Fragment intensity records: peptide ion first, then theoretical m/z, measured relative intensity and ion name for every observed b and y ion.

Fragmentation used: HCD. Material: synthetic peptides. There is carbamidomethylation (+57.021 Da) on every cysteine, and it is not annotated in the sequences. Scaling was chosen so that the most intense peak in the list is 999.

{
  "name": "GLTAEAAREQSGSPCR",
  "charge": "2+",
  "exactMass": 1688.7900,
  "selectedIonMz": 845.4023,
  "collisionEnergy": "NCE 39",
  "msms": [[171.113,512,"b2"],[175.119,999,"y1"],[272.160,712,"b3"],[335.150,87,"y2"],[343.198,162,"b4"],[432.202,562,"y3"],[574.267,100,"y10 2+"],[576.256,187,"y5"],[609.786,512,"y11 2+"],[663.288,362,"y6"],[709.826,100,"y13 2+"],[760.350,162,"y14 2+"],[770.416,262,"b8"],[791.346,425,"y7"],[899.458,112,"b9"],[920.389,587,"y8"],[1027.517,112,"b10"],[1171.570,162,"b12"],[1258.602,325,"b13"],[1515.686,100,"b15"]]
}

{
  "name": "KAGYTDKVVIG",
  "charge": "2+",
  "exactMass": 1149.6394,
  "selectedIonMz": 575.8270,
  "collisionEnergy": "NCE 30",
  "msms": [[189.123,659,"y2"],[200.139,130,"b2"],[257.161,50,"b3"],[288.192,120,"y3"],[382.701,40,"b7 2+"],[420.224,120,"b4"],[432.235,440,"b8 2+"],[481.769,999,"b9 2+"],[521.272,70,"b5"],[538.311,619,"b10 2+"],[636.299,190,"b6"],[731.430,80,"y7"],[764.394,330,"b7"],[863.462,480,"b8"],[951.515,80,"y9"],[962.531,599,"b9"],[1022.552,130,"y10"]]
}

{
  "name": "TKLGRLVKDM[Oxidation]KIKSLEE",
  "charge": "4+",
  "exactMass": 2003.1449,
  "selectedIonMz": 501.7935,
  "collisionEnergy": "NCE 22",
  "msms": [[148.060,428,"y1"],[506.319,714,"b9 2+"],[592.341,999,"y15 3+"],[619.705,714,"b16 3+"]]
}

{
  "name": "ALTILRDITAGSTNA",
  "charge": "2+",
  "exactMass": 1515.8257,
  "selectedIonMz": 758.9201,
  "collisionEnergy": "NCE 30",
  "msms": [[185.128,470,"b2"],[204.098,689,"y2"],[286.176,400,"b3"],[305.146,280,"y3"],[449.199,140,"y5"],[499.306,210,"b9 2+"],[520.236,200,"y6"],[563.335,100,"b11 2+"],[657.375,100,"b13 2+"],[668.445,130,"b6"],[783.472,390,"b7"],[896.556,879,"b8"],[997.604,739,"b9"],[1068.641,999,"b10"],[1118.580,140,"y11"],[1125.663,769,"b11"],[1212.695,480,"b12"],[1313.742,320,"b13"]]
}

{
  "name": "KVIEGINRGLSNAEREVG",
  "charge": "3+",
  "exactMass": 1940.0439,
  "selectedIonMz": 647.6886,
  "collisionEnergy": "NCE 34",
  "msms": [[228.171,70,"b2"],[341.255,30,"b3"],[460.251,40,"y4"],[589.294,10,"y5"],[594.310,10,"y11 2+"],[651.331,30,"y12 2+"],[660.331,20,"y6"],[707.873,30,"y13 2+"],[736.384,410,"y14 2+"],[774.374,10,"y7"],[800.906,400,"y15 2+"],[857.448,999,"y16 2+"],[861.406,30,"y8"],[906.982,410,"y17 2+"],[1031.512,30,"y10"]]
}

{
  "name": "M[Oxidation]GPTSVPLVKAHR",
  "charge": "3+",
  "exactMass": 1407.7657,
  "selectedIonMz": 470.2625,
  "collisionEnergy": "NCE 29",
  "msms": [[175.119,190,"y1"],[205.064,330,"b2"],[256.159,100,"y4 2+"],[302.117,30,"b3"],[305.693,90,"y5 2+"],[312.178,60,"y2"],[362.235,30,"y6 2+"],[383.215,320,"y3"],[410.761,999,"y7 2+"],[460.295,140,"y8 2+"],[503.811,340,"y9 2+"],[511.310,450,"y4"],[554.335,390,"y10 2+"],[589.265,60,"b6"],[602.862,639,"y11 2+"],[610.378,290,"y5"],[631.372,300,"y12 2+"],[723.462,100,"y6"],[799.402,10,"b8"],[820.515,919,"y7"],[919.584,30,"y8"],[1006.616,60,"y9"],[1107.663,20,"y10"]]
}

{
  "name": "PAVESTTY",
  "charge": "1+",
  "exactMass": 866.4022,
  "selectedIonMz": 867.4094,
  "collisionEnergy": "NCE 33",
  "msms": [[169.097,999,"b2"],[182.081,30,"y1"],[268.166,729,"b3"],[283.129,130,"y2"],[384.177,30,"y3"],[397.208,749,"b4"],[484.240,210,"b5"],[585.288,50,"b6"],[600.251,20,"y5"],[686.336,30,"b7"]]
}

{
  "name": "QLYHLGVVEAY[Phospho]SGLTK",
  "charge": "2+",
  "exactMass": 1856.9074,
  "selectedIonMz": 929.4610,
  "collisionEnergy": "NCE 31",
  "msms": [[147.113,170,"y1"],[242.150,140,"b2"],[248.160,330,"y2"],[361.245,50,"y3"],[405.213,70,"b3"],[418.266,140,"y4"],[505.298,120,"y5"],[542.272,150,"b4"],[655.356,130,"b5"],[727.358,340,"y13 2+"],[748.328,160,"y6"],[808.890,140,"y14 2+"],[811.446,60,"b7"],[819.365,280,"y7"],[910.515,50,"b8"],[948.407,110,"y8"],[1047.476,360,"y9"],[1146.544,120,"y10"],[1203.566,999,"y11"],[1316.650,420,"y12"],[1453.709,140,"y13"]]
}

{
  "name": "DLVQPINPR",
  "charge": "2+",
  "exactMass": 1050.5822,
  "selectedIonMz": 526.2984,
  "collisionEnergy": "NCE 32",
  "msms": [[175.119,10,"y1"],[229.118,549,"b2"],[272.172,110,"y2"],[298.679,60,"y5 2+"],[328.187,130,"b3"],[362.709,130,"y6 2+"],[386.215,100,"y3"],[412.243,90,"y7 2+"],[499.299,120,"y4"],[596.352,999,"y5"],[724.410,440,"y6"],[823.478,350,"y7"],[936.562,140,"y8"]]
}

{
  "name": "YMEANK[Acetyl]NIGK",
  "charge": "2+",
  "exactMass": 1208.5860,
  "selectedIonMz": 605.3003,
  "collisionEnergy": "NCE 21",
  "msms": [[147.113,30,"y1"],[204.134,200,"y2"],[295.111,390,"b2"],[317.218,40,"y3"],[424.154,190,"b3"],[431.261,90,"y4"],[458.248,120,"y8 2+"],[495.191,60,"b4"],[523.769,180,"y9 2+"],[601.367,90,"y5"],[609.234,30,"b5"],[715.410,210,"y6"],[779.339,30,"b6"],[786.447,390,"y7"],[893.382,30,"b7"],[915.489,999,"y8"],[1006.466,80,"b8"],[1046.530,100,"y9"],[1063.488,20,"b9"]]
}